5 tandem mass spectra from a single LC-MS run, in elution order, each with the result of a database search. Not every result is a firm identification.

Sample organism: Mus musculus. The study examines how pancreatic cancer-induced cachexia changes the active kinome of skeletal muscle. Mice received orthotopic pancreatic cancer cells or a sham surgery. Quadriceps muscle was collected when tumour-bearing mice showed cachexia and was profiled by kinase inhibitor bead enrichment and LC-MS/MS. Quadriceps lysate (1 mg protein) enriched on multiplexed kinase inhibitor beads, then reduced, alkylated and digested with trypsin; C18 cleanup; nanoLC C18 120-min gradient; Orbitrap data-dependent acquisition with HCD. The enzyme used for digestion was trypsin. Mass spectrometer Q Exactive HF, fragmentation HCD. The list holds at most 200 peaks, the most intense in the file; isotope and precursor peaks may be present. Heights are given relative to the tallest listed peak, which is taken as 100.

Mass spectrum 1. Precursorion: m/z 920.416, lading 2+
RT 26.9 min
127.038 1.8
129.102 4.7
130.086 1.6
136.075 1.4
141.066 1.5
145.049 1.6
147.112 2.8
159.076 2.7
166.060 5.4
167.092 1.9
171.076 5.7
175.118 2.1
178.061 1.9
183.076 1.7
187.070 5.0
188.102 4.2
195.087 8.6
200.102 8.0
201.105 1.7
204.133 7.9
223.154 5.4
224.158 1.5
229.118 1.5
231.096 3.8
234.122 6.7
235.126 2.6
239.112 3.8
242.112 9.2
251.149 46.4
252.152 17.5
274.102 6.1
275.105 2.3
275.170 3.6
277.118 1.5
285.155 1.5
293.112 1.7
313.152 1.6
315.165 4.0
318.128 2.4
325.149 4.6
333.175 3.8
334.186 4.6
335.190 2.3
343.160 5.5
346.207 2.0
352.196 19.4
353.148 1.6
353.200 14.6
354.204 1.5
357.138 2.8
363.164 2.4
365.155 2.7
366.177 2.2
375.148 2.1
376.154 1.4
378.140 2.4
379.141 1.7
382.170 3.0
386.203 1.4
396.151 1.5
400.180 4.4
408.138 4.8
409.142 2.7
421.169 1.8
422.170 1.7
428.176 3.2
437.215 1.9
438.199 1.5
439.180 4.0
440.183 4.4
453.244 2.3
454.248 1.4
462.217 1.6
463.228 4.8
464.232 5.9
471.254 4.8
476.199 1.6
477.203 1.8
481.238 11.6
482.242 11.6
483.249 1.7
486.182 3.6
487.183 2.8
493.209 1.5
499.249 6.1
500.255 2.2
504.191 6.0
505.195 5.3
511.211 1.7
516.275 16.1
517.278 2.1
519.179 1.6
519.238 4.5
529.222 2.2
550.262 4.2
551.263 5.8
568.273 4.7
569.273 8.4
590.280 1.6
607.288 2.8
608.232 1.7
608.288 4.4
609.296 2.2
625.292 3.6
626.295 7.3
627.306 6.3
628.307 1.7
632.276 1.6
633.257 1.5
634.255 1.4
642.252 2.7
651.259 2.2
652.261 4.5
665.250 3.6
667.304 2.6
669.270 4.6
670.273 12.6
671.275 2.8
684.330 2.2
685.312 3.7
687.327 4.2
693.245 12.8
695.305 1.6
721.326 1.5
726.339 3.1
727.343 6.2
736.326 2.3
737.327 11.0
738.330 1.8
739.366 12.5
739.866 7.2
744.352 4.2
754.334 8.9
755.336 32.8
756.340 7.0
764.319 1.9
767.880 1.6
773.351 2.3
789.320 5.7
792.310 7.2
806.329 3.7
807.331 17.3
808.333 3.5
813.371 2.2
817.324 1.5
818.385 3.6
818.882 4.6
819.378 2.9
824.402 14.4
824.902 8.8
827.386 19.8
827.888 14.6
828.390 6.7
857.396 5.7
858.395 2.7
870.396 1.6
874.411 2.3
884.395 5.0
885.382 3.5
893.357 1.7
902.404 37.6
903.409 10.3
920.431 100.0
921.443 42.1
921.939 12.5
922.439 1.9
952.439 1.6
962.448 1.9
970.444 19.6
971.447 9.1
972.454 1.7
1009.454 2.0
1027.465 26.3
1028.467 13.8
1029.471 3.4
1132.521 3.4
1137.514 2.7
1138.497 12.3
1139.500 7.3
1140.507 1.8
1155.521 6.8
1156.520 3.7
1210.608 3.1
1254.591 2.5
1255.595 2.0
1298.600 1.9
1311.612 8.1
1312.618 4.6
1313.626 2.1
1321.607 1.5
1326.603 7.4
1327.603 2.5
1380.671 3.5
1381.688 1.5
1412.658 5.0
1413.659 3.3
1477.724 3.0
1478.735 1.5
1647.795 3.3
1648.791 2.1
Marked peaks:
  147.112 y1 +K
  204.133 y2 +G
  333.175 y3 +E
  462.217 y4 +E
  519.238 y5 +G
  590.280 y6 +A
  687.327 y7 +P
  744.352 y8 +G
  857.396 y9 +P[+15.9949]
  970.444 y10 +P[+15.9949]
  1027.465 y11 +G
  1155.521 y12 +Q
  1254.591 y13 +V
  1311.612 y14 +G
  1412.658 y15 +T
  827.386 y18++ +P[+15.9949]GA
  187.070 b2 +GE
  357.138 b4 +P[+15.9949]G
  428.176 b5 +A
  529.222 b6 +T
  685.312 b8 +GV
  813.371 b9 +Q
  870.396 b10 +G
  1321.607 b15
  129.102 y1-H2O
  130.086 y1-NH3
  315.165 y3-H2O
  726.339 y8-H2O
  952.439 y10-H2O
  1009.454 y11-H2O
  1137.514 y12-H2O
  1138.497 y12-NH3
  818.385 y18-H2O++
  511.211 b6-H2O
  667.304 b8-H2O
  159.076 a2
  400.180 a5
  242.112 internal P[+15.9949]GA
  285.155 internal GVQ
  343.160 internal P[+15.9949]GAT
  386.203 internal TGVQ
  499.249 internal P[+15.9949]GATGV
  500.255 internal P[+15.9949]GATGV isotope
  818.882 y18-H2O++ isotope
  819.378 y18-H2O++ 2nd isotope
  827.888 y18++ isotope
  828.390 y18++ 2nd isotope
  858.395 y9 isotope
  971.447 y10 isotope
  972.454 y10 2nd isotope
  1028.467 y11 isotope
  1029.471 y11 2nd isotope
  1139.500 y12-NH3 isotope
  1140.507 y12-NH3 2nd isotope
  1156.520 y12 isotope
  1255.595 y13 isotope
  1312.618 y14 isotope
  1313.626 y14 2nd isotope
  1413.659 y15 isotope
Best match: GEP[+15.9949]GATGVQGP[+15.9949]P[+15.9949]GPAGEEGK
Confidence: 75%
Other possibilities: none found

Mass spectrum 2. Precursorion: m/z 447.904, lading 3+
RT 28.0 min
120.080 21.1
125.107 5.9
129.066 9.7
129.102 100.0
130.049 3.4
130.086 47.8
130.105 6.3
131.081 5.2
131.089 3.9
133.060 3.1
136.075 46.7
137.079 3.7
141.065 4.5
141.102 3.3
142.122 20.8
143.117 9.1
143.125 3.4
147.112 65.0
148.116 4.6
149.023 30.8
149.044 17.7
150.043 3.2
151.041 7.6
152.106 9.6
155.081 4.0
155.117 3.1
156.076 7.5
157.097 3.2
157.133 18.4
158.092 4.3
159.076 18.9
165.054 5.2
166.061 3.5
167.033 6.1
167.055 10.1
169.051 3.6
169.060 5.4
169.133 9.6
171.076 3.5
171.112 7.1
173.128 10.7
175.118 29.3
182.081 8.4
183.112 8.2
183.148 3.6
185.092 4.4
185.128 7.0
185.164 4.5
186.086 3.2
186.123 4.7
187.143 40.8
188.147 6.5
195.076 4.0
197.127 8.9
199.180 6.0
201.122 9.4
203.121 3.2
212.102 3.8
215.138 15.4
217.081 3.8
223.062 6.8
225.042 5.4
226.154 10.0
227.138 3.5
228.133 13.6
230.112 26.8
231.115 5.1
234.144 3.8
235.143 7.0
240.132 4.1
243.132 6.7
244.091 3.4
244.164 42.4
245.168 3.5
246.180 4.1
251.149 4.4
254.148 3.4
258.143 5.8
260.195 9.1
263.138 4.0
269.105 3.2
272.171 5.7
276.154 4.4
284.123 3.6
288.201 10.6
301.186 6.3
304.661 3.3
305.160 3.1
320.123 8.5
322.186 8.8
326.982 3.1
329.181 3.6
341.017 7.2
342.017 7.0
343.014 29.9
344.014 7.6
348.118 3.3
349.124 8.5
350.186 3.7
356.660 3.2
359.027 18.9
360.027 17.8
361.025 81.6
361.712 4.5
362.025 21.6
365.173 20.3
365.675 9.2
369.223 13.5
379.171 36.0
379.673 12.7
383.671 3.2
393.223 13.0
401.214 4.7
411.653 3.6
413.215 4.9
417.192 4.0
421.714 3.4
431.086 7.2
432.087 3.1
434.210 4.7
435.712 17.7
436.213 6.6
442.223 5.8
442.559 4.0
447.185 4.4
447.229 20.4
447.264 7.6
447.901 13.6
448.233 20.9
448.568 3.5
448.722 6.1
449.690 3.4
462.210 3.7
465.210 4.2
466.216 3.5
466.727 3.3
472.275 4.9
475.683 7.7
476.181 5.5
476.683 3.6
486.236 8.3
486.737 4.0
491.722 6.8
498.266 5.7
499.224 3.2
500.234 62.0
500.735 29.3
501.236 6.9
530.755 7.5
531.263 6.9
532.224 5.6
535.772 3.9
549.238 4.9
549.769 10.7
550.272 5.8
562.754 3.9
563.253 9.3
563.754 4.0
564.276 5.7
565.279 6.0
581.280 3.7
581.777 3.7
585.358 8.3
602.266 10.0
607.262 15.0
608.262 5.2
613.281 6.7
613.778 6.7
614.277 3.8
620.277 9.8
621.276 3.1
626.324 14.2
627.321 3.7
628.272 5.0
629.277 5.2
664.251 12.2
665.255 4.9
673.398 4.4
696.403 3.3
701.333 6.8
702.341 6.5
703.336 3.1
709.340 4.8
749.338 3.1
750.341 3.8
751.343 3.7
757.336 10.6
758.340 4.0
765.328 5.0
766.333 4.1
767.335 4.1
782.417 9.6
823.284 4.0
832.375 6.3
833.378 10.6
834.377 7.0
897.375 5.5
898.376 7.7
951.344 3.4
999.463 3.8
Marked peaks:
  147.112 y1 +K
  244.164 y2 +P
  472.275 y4 +EV
  585.358 y5 +L
  361.712 y6++ +H
  349.124 b3 +ND[-18.0106]H
  462.210 b4 +I
  549.238 b5 +S
  620.277 b6 +A
  757.336 b7 +H
  379.171 b7++
  435.712 b8++ +L
  999.463 b9 +E
  500.234 b9++
  549.769 b10++ +V
  129.102 y1-H2O
  130.086 y1-NH3
  226.154 y2-H2O
  227.138 y2-NH3
  166.061 b3-H2O++
  602.266 b6-H2O
  491.722 b9-NH3++
  434.210 a4
  442.223 prec-NH3+++
  447.901 prec+++
  322.186 internal AHL
  130.105 y1-H2O isotope
  131.089 y1-NH3 isotope
  148.116 y1 isotope
  245.168 y2 isotope
  379.673 b7++ isotope
  436.213 b8++ isotope
  442.559 prec-NH3+++ isotope
  448.233 prec+++ isotope
  448.568 prec+++ 2nd isotope
  500.735 b9++ isotope
  501.236 b9++ 2nd isotope
  550.272 b10++ isotope
  621.276 b6 isotope
  758.340 b7 isotope
Best match: ND[-18.0106]HISAHLEVPK
Confidence: 75%
Other possibilities: NDHIS[-18.0106]AHLEVPK (10%)
The fragments leave the site open.

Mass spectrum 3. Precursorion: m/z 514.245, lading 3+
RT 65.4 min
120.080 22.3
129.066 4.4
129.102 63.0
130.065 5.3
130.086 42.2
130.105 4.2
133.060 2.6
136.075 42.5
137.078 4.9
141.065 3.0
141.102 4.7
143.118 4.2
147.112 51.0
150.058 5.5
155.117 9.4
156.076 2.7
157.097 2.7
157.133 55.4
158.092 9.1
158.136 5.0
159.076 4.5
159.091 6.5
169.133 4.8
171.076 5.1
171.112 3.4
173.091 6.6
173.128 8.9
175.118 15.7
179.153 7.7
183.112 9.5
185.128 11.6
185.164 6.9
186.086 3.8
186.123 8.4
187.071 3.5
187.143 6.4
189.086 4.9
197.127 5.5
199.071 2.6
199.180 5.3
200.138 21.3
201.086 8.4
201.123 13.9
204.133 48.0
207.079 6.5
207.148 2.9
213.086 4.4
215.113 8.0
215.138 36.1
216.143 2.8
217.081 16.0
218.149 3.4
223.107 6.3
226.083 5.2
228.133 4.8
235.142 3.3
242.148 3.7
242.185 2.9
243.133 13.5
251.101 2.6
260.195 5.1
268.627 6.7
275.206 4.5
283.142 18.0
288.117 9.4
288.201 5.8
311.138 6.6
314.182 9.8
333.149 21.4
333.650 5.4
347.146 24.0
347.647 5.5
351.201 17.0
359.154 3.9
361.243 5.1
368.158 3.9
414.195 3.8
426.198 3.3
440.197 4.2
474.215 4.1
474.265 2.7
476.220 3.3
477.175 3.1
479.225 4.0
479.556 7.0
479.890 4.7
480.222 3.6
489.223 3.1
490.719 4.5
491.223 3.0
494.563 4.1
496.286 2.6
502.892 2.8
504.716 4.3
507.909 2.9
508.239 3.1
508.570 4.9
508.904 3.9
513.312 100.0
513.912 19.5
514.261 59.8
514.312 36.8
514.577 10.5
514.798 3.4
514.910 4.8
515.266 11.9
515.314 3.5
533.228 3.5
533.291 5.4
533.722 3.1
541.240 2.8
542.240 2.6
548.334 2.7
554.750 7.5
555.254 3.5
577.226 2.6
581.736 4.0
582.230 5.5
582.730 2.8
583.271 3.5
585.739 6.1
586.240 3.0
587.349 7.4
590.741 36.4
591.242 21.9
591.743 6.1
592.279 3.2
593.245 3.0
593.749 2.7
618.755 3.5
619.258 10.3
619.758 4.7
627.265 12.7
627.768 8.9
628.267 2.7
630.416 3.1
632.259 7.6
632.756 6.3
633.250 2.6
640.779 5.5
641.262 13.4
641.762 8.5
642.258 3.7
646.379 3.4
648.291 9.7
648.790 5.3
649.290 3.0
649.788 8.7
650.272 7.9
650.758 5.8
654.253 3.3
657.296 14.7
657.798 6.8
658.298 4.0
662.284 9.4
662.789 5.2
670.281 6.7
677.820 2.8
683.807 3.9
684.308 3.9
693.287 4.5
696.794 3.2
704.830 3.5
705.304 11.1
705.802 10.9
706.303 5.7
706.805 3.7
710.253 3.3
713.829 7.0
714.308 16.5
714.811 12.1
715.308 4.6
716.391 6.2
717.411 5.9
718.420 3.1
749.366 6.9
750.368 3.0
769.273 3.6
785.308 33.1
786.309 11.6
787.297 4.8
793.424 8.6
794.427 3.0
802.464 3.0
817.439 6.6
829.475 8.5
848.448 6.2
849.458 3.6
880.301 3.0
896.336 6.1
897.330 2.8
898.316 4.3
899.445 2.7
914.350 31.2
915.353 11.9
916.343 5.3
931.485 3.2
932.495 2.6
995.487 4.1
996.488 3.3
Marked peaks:
  147.112 y1 +K
  260.195 y2 +I
  361.243 y3 +T
  533.291 y5 +GD
  749.366 y7 +SE
  657.296 y12++
  713.829 y13++ +L
  228.133 b2 +NL
  693.287 b6
  129.102 y1-H2O
  130.086 y1-NH3
  242.185 y2-H2O
  648.291 y12-H2O++
  704.830 y13-H2O++
  200.138 a2
  508.239 prec-H2O+++
  508.570 prec-NH3+++
  130.105 y1-H2O isotope
  508.904 prec-NH3+++ isotope
  648.790 y12-H2O++ isotope
  649.290 y12-H2O++ 2nd isotope
  657.798 y12++ isotope
  658.298 y12++ 2nd isotope
  750.368 y7 isotope
Best match: NLANLEVSEGDTIK plus a calcium ion in place of two protons (+37.947 Da), site not determined
Confidence: 90%
Other possibilities: none found

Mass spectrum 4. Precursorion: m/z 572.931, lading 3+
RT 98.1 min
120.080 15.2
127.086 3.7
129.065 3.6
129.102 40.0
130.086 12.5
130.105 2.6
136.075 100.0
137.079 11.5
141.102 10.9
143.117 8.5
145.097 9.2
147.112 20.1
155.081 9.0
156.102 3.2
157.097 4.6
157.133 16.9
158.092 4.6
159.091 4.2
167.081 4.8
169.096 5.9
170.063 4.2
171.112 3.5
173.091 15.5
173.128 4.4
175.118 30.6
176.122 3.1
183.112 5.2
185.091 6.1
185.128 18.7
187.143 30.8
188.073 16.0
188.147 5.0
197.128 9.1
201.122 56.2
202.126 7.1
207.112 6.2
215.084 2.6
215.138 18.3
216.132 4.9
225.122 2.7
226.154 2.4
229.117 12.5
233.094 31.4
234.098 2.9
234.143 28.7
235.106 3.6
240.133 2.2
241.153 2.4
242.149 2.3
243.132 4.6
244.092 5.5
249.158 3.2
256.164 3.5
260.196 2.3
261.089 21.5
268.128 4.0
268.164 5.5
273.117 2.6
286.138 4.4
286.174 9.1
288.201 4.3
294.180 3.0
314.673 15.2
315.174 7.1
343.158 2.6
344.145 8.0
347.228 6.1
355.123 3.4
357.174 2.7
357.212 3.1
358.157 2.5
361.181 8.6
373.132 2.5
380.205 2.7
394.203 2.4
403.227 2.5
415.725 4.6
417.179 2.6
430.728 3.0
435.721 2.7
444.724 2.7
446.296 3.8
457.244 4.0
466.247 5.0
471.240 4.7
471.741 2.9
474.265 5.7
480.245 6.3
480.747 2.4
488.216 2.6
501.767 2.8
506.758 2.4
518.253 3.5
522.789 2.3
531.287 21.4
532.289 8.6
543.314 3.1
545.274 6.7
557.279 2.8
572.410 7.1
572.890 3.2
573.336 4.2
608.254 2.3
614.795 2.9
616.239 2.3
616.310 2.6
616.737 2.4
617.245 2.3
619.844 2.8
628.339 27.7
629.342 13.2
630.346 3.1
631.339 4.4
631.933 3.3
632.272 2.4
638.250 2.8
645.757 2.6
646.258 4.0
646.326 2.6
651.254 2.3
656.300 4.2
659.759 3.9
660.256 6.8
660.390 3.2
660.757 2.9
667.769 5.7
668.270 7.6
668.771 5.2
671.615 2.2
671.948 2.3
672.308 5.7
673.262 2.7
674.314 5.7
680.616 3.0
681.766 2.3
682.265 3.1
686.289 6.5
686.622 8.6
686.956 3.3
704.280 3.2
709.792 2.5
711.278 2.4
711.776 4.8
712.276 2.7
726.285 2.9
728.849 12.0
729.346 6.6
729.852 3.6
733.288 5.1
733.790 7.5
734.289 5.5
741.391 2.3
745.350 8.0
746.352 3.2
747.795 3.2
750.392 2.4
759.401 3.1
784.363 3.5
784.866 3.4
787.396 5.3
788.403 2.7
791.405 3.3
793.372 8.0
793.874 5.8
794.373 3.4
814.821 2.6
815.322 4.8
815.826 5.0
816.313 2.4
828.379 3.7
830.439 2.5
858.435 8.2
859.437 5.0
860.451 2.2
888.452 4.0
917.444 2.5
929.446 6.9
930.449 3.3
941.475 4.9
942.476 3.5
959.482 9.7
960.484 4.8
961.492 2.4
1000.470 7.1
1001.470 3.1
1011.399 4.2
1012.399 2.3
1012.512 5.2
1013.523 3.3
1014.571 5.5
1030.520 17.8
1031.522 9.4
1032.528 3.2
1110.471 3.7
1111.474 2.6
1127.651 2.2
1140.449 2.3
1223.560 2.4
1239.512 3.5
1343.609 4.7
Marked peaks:
  147.112 y1 +K
  234.143 y2 +S
  347.228 y3 +I
  446.296 y4 +V
  1000.470 y9
  557.279 y10++ +L
  614.795 y11++ +D
  1343.609 y12 +D
  672.308 y12++
  728.849 y13++ +I
  793.372 y14++ +E
  261.089 b2 +ME
  129.102 y1-H2O
  130.086 y1-NH3
  216.132 y2-H2O
  215.138 y4-NH3++
  784.363 y14-H2O++
  233.094 a2
  130.105 y1-H2O isotope
  234.098 a2 isotope
  729.346 y13++ isotope
  729.852 y13++ 2nd isotope
  784.866 y14-H2O++ isotope
  793.874 y14++ isotope
  794.373 y14++ 2nd isotope
  1001.470 y9 isotope
Best match: MEIDDLASNMEVISK + a sodium ion in place of a proton (+21.982 Da) (site open)
Confidence: 90%
Other possibilities: none found

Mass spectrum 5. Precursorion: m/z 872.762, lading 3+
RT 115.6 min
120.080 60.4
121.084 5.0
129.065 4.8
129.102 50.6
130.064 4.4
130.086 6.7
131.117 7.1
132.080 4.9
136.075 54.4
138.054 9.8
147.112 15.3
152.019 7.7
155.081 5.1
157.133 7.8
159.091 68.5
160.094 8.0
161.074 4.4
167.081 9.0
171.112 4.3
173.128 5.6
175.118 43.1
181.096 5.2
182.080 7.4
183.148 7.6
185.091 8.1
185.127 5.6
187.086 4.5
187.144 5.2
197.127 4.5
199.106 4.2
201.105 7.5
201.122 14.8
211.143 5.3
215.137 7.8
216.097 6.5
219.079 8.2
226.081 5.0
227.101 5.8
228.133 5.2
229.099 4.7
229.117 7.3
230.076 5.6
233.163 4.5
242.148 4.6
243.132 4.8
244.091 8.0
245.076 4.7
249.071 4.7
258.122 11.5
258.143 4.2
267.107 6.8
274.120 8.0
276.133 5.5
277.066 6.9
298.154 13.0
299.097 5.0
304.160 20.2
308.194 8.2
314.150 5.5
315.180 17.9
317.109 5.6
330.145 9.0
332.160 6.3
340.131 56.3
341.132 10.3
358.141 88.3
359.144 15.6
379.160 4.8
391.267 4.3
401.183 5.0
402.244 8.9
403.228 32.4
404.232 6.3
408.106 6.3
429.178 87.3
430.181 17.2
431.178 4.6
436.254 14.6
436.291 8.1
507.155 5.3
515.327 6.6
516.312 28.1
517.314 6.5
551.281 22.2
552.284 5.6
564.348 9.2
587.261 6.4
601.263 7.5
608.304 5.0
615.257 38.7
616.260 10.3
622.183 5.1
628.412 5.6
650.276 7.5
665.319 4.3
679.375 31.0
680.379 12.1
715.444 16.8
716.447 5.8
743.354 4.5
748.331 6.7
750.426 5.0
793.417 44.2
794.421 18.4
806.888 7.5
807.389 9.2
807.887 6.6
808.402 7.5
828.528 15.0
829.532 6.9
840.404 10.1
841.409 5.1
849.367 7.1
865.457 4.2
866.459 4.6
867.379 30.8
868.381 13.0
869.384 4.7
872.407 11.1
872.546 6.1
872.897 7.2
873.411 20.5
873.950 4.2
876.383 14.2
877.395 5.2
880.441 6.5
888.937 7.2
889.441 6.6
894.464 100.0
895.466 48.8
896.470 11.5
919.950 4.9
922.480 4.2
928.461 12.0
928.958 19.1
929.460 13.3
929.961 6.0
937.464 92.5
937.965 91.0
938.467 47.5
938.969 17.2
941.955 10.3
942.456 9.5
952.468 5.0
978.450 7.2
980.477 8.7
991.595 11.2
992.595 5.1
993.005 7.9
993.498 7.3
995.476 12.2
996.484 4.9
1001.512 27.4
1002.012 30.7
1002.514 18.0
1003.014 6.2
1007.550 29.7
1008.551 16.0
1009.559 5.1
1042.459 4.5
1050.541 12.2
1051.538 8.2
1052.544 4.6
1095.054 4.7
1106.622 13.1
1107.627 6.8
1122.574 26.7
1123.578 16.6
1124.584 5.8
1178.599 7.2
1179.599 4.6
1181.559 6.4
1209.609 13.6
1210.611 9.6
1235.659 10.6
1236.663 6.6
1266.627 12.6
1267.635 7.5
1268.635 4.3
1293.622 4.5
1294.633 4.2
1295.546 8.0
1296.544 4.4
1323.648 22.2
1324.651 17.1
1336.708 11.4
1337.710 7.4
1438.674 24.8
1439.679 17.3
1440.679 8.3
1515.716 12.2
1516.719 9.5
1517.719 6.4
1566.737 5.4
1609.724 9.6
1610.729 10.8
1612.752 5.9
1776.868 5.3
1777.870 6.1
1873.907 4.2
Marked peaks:
  175.118 y1 +R
  304.160 y2 +E
  403.228 y3 +V
  516.312 y4 +I
  679.375 y5 +Y
  793.417 y6 +N
  894.464 y7 +T
  1007.550 y8 +I
  1122.574 y9 +D
  1209.609 y10 +S
  1266.627 y11 +G
  1323.648 y12 +G
  1438.674 y13 +D
  1566.737 y14 +Q
  1776.868 y16 +PL
  888.937 y16++
  1873.907 y17 +P
  1001.512 y18++ +K
  358.141 b3 +C[+39.9949]TL
  429.178 b4 +A
  615.257 b5 +W
  743.354 b6 +K
  840.404 b7 +P
  937.464 b8 +P
  1050.541 b9 +L
  1178.599 b10 +Q
  1293.622 b11 +D
  1609.724 b15
  928.461 y17-H2O++
  928.958 y17-NH3++
  993.005 y18-NH3++
  340.131 b3-H2O
  330.145 a3
  401.183 a4
  587.261 a5
  157.133 internal LA-CO
  183.148 internal PL-CO
  185.127 internal LA
  187.144 internal TL-CO
  197.127 internal TL-H2O
  201.122 internal DI-CO
  211.143 internal PL
  215.137 internal TL
  216.097 internal TN
  229.117 internal DI
  230.076 internal DGG
  242.148 internal LQ
  244.091 internal QD
  258.122 internal AW
  308.194 internal PPL
  315.180 internal WK
  317.109 internal DGGS
  379.160 internal TNY
  436.254 internal PPLQ
  436.291 internal KPPL
  551.281 internal PPLQD
  608.304 internal PPLQDG
  136.075 imm(Y)
  159.091 imm(W)
  160.094 imm(W) isotope
  341.132 b3-H2O isotope
  359.144 b3 isotope
  404.232 y3 isotope
  430.181 b4 isotope
  517.314 y4 isotope
  552.284 internal PPLQD isotope
  616.260 b5 isotope
  680.379 y5 isotope
  794.421 y6 isotope
  841.409 b7 isotope
  889.441 y16++ isotope
  895.466 y7 isotope
  896.470 y7 2nd isotope
  929.460 y17-NH3++ isotope
  929.961 y17-NH3++ 2nd isotope
  938.467 b8 isotope
  1002.012 y18++ isotope
  1002.514 y18++ 2nd isotope
  1003.014 y18++ 3rd isotope
  1008.551 y8 isotope
  1009.559 y8 2nd isotope
  1051.538 b9 isotope
  1052.544 b9 2nd isotope
  1123.578 y9 isotope
  1124.584 y9 2nd isotope
  1179.599 b10 isotope
  1210.611 y10 isotope
  1267.635 y11 isotope
  1268.635 y11 2nd isotope
  1294.633 b11 isotope
  1324.651 y12 isotope
  1439.679 y13 isotope
  1440.679 y13 2nd isotope
  1610.729 b15 isotope
  1777.870 y16 isotope
Best match: C[+39.9949]TLAWKPPLQDGGSDITNYIVER
Confidence: 70%
Other possibilities: none found